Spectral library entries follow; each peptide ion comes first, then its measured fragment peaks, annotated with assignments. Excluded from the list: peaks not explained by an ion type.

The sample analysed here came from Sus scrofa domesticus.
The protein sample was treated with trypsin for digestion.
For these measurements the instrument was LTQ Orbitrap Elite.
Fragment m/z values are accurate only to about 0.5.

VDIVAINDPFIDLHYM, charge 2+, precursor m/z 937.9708
399.29   18% a4;
498.34   15% b5;
611.40   24% b6;
678.33   50% y5;
725.52   30% b7;
774.45   27% y13++ or y6-NH3;
840.55   26% b8;
841.53   18% b8 13C;
928.93   22% p-H2O++;
1035.61   100% y8;
1036.59   45% y8 13C;
1150.72   40% y9;
1151.54   17% y9 13C;
1197.73   28% b11;
1198.77   17% b11 13C;
1264.57   88% y10;
1265.73   69% y10 13C;
1312.82   13% b12;
1377.89   32% y11;
1378.79   30% y11 13C;
1448.80   32% y12;
1449.75   24% y12 13C
Match probability: 0.99